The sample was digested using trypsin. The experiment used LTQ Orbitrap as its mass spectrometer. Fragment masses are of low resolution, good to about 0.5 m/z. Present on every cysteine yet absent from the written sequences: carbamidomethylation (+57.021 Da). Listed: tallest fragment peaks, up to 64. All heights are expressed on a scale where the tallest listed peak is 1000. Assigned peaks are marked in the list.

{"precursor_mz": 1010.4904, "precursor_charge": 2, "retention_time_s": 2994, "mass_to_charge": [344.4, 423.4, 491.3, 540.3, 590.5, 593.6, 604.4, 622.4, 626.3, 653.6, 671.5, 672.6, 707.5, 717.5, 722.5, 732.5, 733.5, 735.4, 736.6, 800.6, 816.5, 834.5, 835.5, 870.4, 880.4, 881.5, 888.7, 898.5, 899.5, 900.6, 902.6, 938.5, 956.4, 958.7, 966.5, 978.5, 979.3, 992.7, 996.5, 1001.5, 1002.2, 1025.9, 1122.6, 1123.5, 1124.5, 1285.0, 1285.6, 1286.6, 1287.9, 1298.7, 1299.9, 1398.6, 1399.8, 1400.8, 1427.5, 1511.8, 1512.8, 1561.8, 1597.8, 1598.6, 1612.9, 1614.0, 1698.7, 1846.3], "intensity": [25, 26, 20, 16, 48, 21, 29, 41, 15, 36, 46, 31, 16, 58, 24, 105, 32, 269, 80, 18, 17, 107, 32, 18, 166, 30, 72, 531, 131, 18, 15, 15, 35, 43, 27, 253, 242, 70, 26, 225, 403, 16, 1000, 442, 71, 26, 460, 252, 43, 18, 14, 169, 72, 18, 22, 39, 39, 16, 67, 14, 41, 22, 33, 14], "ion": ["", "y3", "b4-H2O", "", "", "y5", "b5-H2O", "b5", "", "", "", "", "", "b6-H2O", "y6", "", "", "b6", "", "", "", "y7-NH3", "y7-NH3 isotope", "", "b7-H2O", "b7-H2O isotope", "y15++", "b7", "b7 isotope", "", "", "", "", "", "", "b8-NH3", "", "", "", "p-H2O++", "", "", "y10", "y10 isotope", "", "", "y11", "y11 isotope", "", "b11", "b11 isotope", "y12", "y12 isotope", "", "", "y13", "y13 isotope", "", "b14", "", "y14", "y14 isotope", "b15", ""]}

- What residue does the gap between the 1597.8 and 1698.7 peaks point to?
  Subtraction gives 100.9, which matches the residue mass of threonine (T) (101.0).

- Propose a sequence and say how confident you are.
  M[Oxidation]PYTLLYPSSEEGLTFR
Match confidence: confident